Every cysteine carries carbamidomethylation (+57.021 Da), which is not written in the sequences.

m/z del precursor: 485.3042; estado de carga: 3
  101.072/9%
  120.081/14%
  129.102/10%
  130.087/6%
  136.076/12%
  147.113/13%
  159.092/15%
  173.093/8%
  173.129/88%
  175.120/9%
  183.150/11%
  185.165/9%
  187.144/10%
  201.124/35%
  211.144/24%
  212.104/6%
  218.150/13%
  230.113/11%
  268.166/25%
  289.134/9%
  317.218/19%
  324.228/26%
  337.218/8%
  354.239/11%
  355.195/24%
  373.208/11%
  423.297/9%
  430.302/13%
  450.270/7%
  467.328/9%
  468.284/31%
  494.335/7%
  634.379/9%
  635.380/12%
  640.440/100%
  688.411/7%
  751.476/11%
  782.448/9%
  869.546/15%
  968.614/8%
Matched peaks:
- 640.440: y6
- 173.129: a2
- 201.124: b2
- 468.284: b5-H2O
- 324.228: int(PLI)
- 355.195: b4-H2O
- 211.144: int(PL)
- 317.218: y3
- 869.546: y8
- 147.113: y1
- 430.302: y4
- 218.150: y2
- 751.476: y7-NH3
- 373.208: b4
- 183.150: int(PL-CO)
- 230.113: int(TQ)
- 129.102: y1-H2O
- 423.297: int(PLIV)
- 101.072: immonium Q
- 968.614: y9
- 173.093: int(AT)
- 494.335: int(PLIVA)
- 212.104: int(TQ-H2O)
- 130.087: y1-NH3
Likeliest peptide: SIATIVTQPLIVAK
Confidence: secure
Modifications: none
Elemental formula: C67H120N16O19
Calculated mass: 1452.8916 Da
Precursor mass error: -0.5 ppm
Cleavages seen: 9 of 13
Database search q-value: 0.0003
Source protein: Peroxisomal adenine nucleotide transporter 1 (SMACR_06500, A0A8S8ZFH8)
Precursor neutral mass: 1452.891 Da
Order not shown by the fragments: S1-I2, A3-T4, T7-Q8, P9-L10

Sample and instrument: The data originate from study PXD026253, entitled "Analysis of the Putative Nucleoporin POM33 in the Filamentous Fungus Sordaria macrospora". Species: Sordaria macrospora. Sample conditions: material: mycelium; medium: biomalt maize medium (BMM), liquid; time: 3 days growth; extract: anti-TagRFP-T pulldown, in-gel tryptic digest. Protein cleavage by trypsin. The experiment used Q Exactive HF as its mass spectrometer. Processing: isotope clusters collapsed and converted to charge 1; other peaks left as measured.